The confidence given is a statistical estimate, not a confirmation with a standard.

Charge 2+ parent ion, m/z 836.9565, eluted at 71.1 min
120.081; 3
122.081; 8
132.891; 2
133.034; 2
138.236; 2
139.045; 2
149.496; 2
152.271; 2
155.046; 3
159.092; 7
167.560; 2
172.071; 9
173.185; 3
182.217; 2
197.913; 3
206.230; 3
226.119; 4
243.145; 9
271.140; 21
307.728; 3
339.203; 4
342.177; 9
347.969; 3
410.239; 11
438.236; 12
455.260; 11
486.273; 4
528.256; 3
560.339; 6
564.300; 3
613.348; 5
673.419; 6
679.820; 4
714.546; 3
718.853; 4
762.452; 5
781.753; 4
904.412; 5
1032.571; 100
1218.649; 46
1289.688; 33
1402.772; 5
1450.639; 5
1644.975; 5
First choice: GNVLAWPDFLSGIVGK - 90%
Modifications: none
Molecular formula: C79H121N19O21
Precursor mass error: +0.0 ppm
Matched intensity: 69%
Backbone bonds with an ion: 7 of 15
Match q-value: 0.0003
Protein: Sushi, von Willebrand factor type A, EGF and pentraxin domain-containing protein 1 (SVEP1, Q4LDE5)
Measured neutral mass: 1671.898 Da
Stretches of unproven order: G1-N2, P7-F9, S11-K16
Peak labels:
  120.081 imm. F
  155.046 b2-NH3
  159.092 imm. W
  172.071 b2
  243.145 a3
  271.140 b3
  438.236 b5-NH3
  455.260 b5
  560.339 y6
  673.419 y7
  1032.571 y10
  1218.649 y11
  1289.688 y12
  1402.772 y13

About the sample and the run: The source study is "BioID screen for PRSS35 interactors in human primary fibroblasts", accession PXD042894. The sample was prepared from Homo sapiens. Streptavidin pull-down of biotinylated proteins, on-bead trypsin digestion, peptides in 0.1% formic acid; NanoAcquity UPLC coupled to Q Exactive HF, LC-MS/MS. The sample: strain: primary fibroblasts; material: cells; genotype: doxycycline-inducible PRSS35-BirA-HA; treatment: doxycycline + biotin; dose: 20 ng/ml doxycycline, 50 uM biotin; time: 16 h pre-treatment then 24 h with biotin; extract: streptavidin pull-down of biotinylated proteins. Protein cleavage by trypsin. Data acquired on Q Exactive HF.